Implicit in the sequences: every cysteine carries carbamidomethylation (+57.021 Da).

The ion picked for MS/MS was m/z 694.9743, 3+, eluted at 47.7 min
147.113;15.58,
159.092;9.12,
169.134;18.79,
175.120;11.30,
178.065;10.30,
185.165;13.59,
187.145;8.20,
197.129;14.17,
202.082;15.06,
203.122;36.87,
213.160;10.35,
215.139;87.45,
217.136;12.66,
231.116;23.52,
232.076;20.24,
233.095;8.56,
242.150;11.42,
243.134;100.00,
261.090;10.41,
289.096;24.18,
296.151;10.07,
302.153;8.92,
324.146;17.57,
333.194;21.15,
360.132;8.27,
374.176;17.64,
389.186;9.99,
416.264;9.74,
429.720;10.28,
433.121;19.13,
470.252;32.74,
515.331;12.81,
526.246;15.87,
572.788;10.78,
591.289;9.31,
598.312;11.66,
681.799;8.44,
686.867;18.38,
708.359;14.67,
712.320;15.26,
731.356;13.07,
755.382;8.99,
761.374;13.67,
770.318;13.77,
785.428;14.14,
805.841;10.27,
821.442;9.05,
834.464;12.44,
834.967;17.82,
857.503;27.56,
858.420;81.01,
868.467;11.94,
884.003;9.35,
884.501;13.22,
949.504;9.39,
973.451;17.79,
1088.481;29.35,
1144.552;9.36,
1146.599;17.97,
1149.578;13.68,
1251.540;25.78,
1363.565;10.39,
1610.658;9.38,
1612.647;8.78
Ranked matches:
1. LEMVACQYDDPYQHWK - 99%
Chemical formula: C93H131N23O28S2
Monoisotopic mass: 2081.8975 Da
Share of listed intensity explained: 61%
Cleavages seen: 13 of 15
Annotated peaks:
y1 +K 147.113
y2 +W 333.194
y3 +H 470.252
y4 +Q 598.312
y5 +Y 761.374
y6 +P 858.420
y6++ 429.720
y7 +D 973.451
y8 +D 1088.481
y9 +Y 1251.540
y11++ +CQ 770.318
y12 +A 1610.658
y12++ 805.841
b2 +LE 243.134
b3 +M 374.176
y10-NH3++ 681.799
a2 215.139
int(MV-CO) 203.122
int(MV) 231.116
int(AC) 232.076
int(EM-CO) 233.095
int(EM) 261.090
int(CQ) 289.096
int(HW-CO) 296.151
int(MVA) 302.153
int(HW) 324.146
int(ACQ) 360.132
int(PYQHW) 712.320
imm. W 159.092

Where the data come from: enzyme=trypsin. Fragmentation: HCD.